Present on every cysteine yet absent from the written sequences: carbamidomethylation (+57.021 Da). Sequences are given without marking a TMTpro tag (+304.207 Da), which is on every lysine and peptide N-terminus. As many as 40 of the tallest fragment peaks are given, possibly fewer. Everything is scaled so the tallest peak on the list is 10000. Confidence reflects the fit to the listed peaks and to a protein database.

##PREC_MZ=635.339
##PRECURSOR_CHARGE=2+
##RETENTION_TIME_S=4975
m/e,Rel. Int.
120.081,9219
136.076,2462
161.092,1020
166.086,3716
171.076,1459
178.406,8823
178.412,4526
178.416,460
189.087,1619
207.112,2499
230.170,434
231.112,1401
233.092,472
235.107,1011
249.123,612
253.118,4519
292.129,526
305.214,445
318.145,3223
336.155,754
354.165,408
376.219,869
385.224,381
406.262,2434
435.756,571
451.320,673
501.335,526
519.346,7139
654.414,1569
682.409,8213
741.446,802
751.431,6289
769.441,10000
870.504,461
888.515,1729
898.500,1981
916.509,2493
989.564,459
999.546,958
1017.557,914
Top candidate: TLYSFTSF
ID confidence: secure
Modified residues: only the fixed ones
Elemental formula: C55[13C]7H89N9[15N]2O17
Theoretical neutral mass: 1268.6613 Da
Cleavages seen: 7 of 7
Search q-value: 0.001
Ion assignments: 769.441 -> b4+; 120.081 -> imm. F; 682.409 -> b3+; 519.346 -> b2+; 751.431 -> b4-H2O+; 253.118 -> y2+; 166.086 -> y1+; 916.509 -> b5+; 136.076 -> imm. Y; 406.262 -> b1+; 898.500 -> b5-H2O+; 888.515 -> a5+; 189.087 -> int TS; 654.414 -> a3+; 171.076 -> int TS-H2O; 231.112 -> int FT-H2O; 161.092 -> int TS-CO; 235.107 -> y2-H2O+; 999.546 -> b6-H2O+; 1017.557 -> b6+; 741.446 -> a4+; 336.155 -> y3-H2O+; 249.123 -> int FT; 501.335 -> b2-H2O+; 989.564 -> a6+; 305.214 -> cleaved tag; 354.165 -> y3+

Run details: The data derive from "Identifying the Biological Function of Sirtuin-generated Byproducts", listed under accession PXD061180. Organism(s): Homo sapiens. Digestion enzyme: trypsin. The instrument was Orbitrap Fusion Lumos, and the fragmentation method was HCD.